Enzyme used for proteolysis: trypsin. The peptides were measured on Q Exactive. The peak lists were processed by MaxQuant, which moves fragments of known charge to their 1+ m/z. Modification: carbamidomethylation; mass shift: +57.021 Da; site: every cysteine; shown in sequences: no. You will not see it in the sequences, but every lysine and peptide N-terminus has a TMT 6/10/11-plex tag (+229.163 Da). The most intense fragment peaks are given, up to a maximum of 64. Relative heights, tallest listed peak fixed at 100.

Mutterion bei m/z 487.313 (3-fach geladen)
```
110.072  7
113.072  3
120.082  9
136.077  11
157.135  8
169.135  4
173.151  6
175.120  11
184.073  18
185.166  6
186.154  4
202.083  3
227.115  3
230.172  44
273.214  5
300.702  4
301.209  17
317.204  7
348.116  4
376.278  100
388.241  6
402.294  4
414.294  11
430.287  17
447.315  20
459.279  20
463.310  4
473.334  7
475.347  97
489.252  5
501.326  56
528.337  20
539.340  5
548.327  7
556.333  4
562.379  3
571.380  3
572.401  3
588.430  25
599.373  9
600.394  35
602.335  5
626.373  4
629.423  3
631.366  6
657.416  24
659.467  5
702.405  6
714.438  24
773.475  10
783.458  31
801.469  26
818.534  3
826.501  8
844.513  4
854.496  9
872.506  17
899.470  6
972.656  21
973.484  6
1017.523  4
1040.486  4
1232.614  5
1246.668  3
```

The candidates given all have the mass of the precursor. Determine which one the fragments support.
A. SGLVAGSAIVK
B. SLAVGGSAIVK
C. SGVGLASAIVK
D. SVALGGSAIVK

Option B.

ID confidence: 99%
Matched peaks: 184.073 GGS-18 internal | 202.083 GGS internal | 230.172 tag ion | 317.204 b1 | 376.278 y1 | 402.294 a2 | 430.287 b2 | 473.334 a3 | 475.347 y2 | 501.326 b3 | 572.401 a4 | 588.430 y3 | 600.394 b4 | 629.423 a5 | 657.416 b5 | 659.467 y4 | 714.438 b6 | 773.475 a7 | 783.458 b7-18 | 801.469 b7 | 844.513 a8 | 854.496 b8-18 | 872.506 b8